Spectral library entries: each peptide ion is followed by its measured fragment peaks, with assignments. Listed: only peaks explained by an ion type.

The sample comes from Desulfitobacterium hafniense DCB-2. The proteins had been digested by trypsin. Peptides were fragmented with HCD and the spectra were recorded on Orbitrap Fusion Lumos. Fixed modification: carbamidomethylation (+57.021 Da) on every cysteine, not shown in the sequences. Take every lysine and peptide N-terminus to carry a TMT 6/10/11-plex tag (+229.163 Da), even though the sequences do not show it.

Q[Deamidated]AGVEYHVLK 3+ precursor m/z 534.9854
102.056  0.036 immonium E;
110.072  0.687 immonium H;
136.077  0.302 immonium Y;
209.142  0.110 internal HV-CO;
230.173  0.175 whole tag;
237.137  0.068 internal HV;
273.137  0.055 internal YH-CO;
301.133  0.084 internal YH;
331.222  0.023 a1;
359.217  0.082 b1;
363.251  0.079 y4^2;
376.280  0.380 y1;
400.202  0.027 internal YHV;
402.260  0.015 a2;
430.177  0.015 internal EYH;
430.255  0.062 b2;
487.277  0.270 b3;
489.366  0.881 y2;
508.262  0.102 b7^2;
557.797  0.015 b8^2;
558.297  0.017 b8^2 isotope;
558.351  0.126 a4;
586.347  0.345 b4;
588.435  0.574 y3;
687.395  0.132 a5;
715.390  1.000 b5;
725.495  0.101 y4;
850.460  0.161 a6;
860.445  0.015 b6-H2O;
878.455  0.592 b6;
888.560  0.022 y5;
1015.515  0.020 b7
Certainty: 0.99